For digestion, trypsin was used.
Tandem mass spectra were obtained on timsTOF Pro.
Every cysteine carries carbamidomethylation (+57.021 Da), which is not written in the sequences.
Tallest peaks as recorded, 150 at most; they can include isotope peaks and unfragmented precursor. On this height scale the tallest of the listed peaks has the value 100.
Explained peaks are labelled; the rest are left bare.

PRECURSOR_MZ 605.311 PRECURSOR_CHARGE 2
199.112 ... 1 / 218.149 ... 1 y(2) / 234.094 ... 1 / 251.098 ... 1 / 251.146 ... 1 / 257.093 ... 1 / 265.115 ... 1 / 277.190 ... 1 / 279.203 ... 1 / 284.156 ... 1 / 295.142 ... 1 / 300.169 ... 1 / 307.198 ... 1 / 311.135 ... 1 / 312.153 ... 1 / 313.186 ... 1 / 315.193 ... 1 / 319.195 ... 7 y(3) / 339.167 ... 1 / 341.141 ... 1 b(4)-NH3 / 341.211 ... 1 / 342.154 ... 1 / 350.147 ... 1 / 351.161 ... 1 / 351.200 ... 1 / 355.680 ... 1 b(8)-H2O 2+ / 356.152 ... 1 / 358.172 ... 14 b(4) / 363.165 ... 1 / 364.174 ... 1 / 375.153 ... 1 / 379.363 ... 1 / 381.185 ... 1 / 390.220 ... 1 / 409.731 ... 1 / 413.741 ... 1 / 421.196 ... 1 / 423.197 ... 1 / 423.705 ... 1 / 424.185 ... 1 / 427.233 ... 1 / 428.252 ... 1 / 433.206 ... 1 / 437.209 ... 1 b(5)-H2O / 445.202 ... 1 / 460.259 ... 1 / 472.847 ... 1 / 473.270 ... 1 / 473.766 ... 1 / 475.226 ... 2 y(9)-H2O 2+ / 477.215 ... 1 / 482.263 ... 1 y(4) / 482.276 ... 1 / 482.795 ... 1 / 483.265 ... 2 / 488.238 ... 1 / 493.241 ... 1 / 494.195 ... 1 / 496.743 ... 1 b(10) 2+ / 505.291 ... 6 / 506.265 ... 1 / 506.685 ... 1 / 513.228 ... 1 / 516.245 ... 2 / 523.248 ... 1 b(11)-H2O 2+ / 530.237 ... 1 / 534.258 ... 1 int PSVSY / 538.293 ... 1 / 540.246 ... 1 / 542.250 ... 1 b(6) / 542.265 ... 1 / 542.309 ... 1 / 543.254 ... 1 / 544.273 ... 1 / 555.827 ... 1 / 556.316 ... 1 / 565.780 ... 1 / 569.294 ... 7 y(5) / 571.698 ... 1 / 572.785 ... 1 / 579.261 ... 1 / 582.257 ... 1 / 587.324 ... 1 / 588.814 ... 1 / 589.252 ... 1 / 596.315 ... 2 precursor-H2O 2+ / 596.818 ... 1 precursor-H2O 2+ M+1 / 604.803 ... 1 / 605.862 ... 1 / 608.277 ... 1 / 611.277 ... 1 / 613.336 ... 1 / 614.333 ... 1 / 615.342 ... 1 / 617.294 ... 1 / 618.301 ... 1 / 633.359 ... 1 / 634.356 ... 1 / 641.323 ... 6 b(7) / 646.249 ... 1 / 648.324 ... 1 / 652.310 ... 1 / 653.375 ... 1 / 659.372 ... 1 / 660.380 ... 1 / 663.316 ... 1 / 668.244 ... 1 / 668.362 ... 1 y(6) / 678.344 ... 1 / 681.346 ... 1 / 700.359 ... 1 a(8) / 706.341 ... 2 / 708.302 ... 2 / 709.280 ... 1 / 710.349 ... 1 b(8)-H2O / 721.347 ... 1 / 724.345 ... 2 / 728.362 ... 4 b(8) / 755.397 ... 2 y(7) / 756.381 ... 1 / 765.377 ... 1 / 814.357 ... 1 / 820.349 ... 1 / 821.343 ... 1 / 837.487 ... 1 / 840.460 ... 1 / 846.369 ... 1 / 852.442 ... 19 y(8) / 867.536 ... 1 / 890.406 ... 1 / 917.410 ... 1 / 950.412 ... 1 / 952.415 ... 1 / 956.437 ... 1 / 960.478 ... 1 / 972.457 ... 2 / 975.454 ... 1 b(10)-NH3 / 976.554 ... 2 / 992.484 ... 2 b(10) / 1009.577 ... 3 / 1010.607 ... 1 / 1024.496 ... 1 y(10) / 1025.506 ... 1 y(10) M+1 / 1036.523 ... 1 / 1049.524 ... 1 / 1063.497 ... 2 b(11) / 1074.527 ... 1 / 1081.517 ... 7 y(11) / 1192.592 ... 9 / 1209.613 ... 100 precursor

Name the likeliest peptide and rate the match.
{"KGGDPSVSYTAK": "99%"}

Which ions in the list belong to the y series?
y2, y3, y4, y5, y6, y7, y8, y10 and y11.

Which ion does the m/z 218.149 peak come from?
m/z 218.149 is identified as y(2), representing the last 2 residues (AK), charge 1+.